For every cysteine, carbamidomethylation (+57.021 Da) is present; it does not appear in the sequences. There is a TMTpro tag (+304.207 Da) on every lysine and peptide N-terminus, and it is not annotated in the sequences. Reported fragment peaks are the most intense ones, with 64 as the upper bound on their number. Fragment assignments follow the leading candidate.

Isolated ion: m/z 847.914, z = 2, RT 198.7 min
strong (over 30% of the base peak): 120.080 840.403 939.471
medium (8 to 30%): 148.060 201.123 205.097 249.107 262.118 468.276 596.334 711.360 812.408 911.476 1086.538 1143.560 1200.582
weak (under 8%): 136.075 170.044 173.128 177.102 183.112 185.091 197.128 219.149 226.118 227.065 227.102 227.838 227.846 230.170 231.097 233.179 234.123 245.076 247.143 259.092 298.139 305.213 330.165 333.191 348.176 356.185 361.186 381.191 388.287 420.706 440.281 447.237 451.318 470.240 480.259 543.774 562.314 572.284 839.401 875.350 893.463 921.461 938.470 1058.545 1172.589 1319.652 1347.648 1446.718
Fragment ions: 148.060 y_1, 249.107 y_2, 348.176 y_3, 468.276 b_1, 596.334 b_2, 711.360 b_3, 840.403 b_4, 939.471 b_5, 1086.538 b_6, 1143.560 b_7, 1200.582 b_8, 1347.648 b_9, 1446.718 b_10, 231.097 y_2-H2O, 330.165 y_3-H2O, 921.461 b_5-H2O, 440.281 a_1, 812.408 a_4, 911.476 a_5, 1058.545 a_6, 1172.589 a_8, 1319.652 a_9, 839.401 precursor-NH3++, 173.128 internal-VT-CO, 177.102 internal-FG-CO, 183.112 internal-VT-H2O, 201.123 internal-VT, 205.097 internal-FG, 219.149 internal-VF-CO, 227.065 internal-DE-H2O, 245.076 internal-DE, 247.143 internal-VF, 262.118 internal-FGG, 361.186 internal-VFGG, 120.080 immonium F, 136.075 immonium Y, 305.213 intact tag
Top hit: YQDEVFGGFVTE
Estimated probability: 99%
Not ruled out: none
PTMs: only the fixed ones
Chemical formula: C72[13C]7H112N14[15N]2O25
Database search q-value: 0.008
Source protein: Ras GTPase-activating protein-binding protein 1 (G3BP1, Q13283)
Residues: 133-144
Precursor neutral mass: 1693.813 Da
Peptide ends: one end was not made by the enzyme

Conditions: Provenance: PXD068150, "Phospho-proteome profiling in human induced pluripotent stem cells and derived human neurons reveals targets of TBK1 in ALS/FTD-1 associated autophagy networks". Sample origin: Homo sapiens. Recorded for this sample: method: TMTpro 18-plex, Orbitrap HCD MS2. The protease here was trypsin. Ion dissociation was performed by HCD.